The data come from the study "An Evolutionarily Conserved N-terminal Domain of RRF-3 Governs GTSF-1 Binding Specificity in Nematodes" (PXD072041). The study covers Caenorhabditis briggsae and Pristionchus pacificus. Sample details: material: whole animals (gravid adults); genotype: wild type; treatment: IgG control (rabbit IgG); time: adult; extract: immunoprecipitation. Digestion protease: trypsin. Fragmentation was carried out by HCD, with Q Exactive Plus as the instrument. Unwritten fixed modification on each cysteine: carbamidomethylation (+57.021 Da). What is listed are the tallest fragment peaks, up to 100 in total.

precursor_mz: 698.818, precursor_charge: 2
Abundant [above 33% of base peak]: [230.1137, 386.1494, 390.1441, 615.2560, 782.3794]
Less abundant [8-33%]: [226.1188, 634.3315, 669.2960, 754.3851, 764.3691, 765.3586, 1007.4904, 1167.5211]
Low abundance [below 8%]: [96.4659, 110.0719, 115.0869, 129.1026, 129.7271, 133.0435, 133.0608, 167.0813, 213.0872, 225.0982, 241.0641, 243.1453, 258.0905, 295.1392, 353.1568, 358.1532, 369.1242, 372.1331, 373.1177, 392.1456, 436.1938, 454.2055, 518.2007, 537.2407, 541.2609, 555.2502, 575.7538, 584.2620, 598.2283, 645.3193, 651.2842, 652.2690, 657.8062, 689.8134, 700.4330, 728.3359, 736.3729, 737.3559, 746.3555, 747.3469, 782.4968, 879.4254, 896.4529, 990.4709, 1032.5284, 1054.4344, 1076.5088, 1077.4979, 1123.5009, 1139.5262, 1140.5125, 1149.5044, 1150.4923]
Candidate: HSQTTNIPQCPN, confident
Chemical formula: C56H89N19O21S
Calculated mass: 1395.6201 Da
Bond coverage: 10 of 11
Protein's organism: Pristionchus pacificus
Residues the ladder does not order: H1-S2
Labelled peaks:
| m/z | ion |
|---|---|
| 230.1137 | y2 |
| 782.3794 | b7 |
| 615.2560 | y5 |
| 386.1494 | int. PQC |
| 390.1441 | y3 |
| 1167.5211 | b10 |
| 669.2960 | b6 |
| 754.3851 | a7 |
| 1007.4904 | b9 |
| 226.1188 | int. PQ |
| 764.3691 | b7-H2O |
| 765.3586 | b7-NH3 |
| 598.2283 | y5-NH3 |
| 213.0872 | y2-NH3 |
| 133.0435 | imm. C(cam) |
| 133.0608 | y1 |
| 1139.5262 | a10 |
| 651.2842 | b6-H2O |
| 584.2620 | b10^2+ |
| 1150.4923 | b10-NH3 |
| 373.1177 | y3-NH3 |
| 110.0719 | imm. H |
| 728.3359 | y6 |
| 454.2055 | b4 |
| 258.0905 | int. CP |
| 372.1331 | y3-H2O |
| 555.2502 | b5 |
| 225.0982 | b2 |
| 353.1568 | b3 |
| 1149.5044 | b10-H2O |
| 537.2407 | b5-H2O |
| 879.4254 | b8 |
| 689.8134 | p-H2O^2+ |
| 518.2007 | y4 |
| 575.7538 | b10-NH3^2+ |
| 652.2690 | b6-NH3 |
| 436.1938 | b4-H2O |
| 990.4709 | b9-NH3 |